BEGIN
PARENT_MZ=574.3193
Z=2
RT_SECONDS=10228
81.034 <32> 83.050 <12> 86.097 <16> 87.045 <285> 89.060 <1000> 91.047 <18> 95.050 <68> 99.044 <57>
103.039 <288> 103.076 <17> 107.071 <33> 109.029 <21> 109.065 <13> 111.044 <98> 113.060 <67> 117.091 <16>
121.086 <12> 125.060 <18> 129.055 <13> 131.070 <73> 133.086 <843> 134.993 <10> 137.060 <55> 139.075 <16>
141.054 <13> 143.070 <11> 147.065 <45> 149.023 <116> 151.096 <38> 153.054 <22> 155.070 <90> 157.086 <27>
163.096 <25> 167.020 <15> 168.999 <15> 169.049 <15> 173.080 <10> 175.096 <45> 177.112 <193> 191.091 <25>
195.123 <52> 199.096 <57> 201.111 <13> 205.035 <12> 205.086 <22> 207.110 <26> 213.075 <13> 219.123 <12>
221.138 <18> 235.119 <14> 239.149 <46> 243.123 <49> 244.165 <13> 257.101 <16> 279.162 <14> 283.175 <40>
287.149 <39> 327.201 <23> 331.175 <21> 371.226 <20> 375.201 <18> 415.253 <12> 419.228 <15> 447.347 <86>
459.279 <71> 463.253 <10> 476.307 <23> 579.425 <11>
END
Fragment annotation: none made
Putative peptide: no confident match
Neutral mass: 1146.624 Da

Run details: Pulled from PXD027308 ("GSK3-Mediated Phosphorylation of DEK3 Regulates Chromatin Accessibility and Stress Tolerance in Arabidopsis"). The sample was sourced from Arabidopsis thaliana. The sample: material: seedling nuclei; time: 10 days old; genotype: DEK3-GFP wild type; treatment: GFP immunoprecipitation; extract: anti-GFP pull-down of cross-linked nuclear extract. Digestion enzyme: trypsin. Fragmentation was carried out by HCD, with Q Exactive as the instrument.